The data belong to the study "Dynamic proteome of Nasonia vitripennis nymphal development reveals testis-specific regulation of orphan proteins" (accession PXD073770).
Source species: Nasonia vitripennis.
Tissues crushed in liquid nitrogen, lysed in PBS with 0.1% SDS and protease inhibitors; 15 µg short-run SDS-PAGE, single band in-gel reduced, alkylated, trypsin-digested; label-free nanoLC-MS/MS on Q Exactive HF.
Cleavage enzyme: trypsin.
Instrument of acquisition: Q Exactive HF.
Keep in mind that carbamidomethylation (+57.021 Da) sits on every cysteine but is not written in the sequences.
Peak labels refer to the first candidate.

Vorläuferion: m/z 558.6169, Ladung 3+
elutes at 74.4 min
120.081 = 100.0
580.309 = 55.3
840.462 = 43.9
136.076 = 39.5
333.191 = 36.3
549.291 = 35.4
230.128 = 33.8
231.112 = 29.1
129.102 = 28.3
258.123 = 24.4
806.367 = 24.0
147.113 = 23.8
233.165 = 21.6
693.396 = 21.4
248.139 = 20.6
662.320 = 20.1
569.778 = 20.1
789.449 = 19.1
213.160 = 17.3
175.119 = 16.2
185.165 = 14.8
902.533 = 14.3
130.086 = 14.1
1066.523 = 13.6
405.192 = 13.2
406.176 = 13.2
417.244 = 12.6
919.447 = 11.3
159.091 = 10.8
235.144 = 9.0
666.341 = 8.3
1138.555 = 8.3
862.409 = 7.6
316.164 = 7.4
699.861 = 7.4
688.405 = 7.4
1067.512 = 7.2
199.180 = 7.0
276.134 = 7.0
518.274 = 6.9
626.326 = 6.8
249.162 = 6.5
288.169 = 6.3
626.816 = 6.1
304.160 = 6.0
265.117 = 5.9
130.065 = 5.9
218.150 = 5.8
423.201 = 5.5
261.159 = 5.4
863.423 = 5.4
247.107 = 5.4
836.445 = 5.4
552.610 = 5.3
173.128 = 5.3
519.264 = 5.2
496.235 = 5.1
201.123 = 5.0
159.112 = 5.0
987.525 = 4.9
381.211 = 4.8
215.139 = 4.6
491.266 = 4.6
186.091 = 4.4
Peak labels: 147.113 y1 +K | 333.191 y2 +W | 862.409 y6 | 1138.555 y8 +YI | 569.778 y8^2 | 626.326 y9^2 +I | 699.861 y10^2 +F | 276.134 b2 +QF | 423.201 b3 +F | 549.291 b8^2 | 129.102 y1-H2O | 130.086 y1-NH3 | 316.164 y2-NH3 | 258.123 b2-H2O | 405.192 b3-H2O | 406.176 b3-NH3 | 518.274 b4-H2O | 519.264 b4-NH3 | 662.320 b10-H2O^2 | 248.139 a2 | 552.610 precursor-H2O^3 | 233.165 int FI-CO | 261.159 int FI | 120.081 imm(F) | 136.076 imm(Y) | 159.091 imm(W)
Rank 1: QFFIYIEREDWK
Reliability: high
Modifications: none; Precursor mass error: +2.3 ppm; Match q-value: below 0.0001; Measured neutral mass: 1672.829 Da